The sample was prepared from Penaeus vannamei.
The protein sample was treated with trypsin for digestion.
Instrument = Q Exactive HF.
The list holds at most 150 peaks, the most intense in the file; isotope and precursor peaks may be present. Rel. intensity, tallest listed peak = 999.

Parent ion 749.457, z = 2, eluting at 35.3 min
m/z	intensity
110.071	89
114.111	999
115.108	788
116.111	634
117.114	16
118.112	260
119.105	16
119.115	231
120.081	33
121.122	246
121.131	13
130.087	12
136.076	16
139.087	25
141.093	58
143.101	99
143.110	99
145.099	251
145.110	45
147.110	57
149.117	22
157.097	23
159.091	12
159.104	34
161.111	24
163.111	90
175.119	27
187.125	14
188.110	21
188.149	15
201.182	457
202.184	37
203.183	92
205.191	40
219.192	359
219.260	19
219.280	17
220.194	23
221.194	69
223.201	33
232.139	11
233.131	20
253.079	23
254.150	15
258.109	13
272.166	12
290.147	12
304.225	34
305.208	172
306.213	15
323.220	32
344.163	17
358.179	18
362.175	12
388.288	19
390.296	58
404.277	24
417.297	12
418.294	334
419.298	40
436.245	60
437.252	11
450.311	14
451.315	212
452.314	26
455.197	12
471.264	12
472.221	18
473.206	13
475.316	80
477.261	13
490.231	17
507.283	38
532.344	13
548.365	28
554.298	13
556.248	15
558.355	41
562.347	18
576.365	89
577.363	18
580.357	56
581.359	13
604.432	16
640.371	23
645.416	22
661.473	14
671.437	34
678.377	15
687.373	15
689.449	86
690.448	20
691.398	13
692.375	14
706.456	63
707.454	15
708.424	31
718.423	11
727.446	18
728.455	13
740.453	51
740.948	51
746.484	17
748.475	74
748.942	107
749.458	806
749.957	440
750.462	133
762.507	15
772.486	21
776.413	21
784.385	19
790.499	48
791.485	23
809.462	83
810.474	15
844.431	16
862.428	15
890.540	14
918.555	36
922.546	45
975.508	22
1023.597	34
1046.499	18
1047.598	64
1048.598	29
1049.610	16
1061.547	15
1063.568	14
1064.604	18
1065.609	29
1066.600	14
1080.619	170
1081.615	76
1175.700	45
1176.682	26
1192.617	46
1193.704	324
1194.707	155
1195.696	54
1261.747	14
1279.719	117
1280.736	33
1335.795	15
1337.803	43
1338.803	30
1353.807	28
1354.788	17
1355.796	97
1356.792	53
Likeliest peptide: [iTRAQ8plex]-LGTLTQEK[iTRAQ8plex] (prob. 99%)
Modified residues: an iTRAQ 8-plex tag on the N-terminus and an iTRAQ 8-plex tag on K8
Molecular formula: C52[13C]14H116N16[15N]2O20
Calculated mass: 1496.9024 Da
Cleavages seen: 7 of 7
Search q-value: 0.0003
Protein: Spectrin alpha chain (C7M84_018870, A0A3R7LUE4)
Peak assignments:
m/z 114.111: reporter ion
m/z 115.108: reporter ion
m/z 116.111: reporter ion
m/z 117.114: reporter ion
m/z 118.112: reporter ion
m/z 119.105: reporter ion
m/z 119.115: reporter ion
m/z 121.122: reporter ion
m/z 390.296: a1
m/z 418.294: b1
m/z 419.298: b1 13C
m/z 451.315: y1
m/z 452.314: y1 13C
m/z 475.316: b2
m/z 548.365: a3
m/z 558.355: b3-H2O
m/z 562.347: y2-H2O
m/z 576.365: b3
m/z 577.363: b3 13C
m/z 580.357: y2
m/z 581.359: y2 13C
m/z 671.437: b4-H2O
m/z 689.449: b4
m/z 690.448: b4 13C
m/z 691.398: y3-NH3
m/z 708.424: y3
m/z 740.453: precursor-H2O 2+
m/z 740.948: precursor-H2O 2+ 13C
m/z 749.458: precursor 2+
m/z 749.957: precursor 2+ 13C
m/z 750.462: precursor 2+ 13C2
m/z 762.507: a5
m/z 772.486: b5-H2O
m/z 790.499: b5
m/z 809.462: y4
m/z 918.555: b6
m/z 922.546: y5
m/z 1023.597: y6
m/z 1047.598: b7
m/z 1048.598: b7 13C
m/z 1049.610: b7 13C2
m/z 1080.619: y7
m/z 1081.615: y7 13C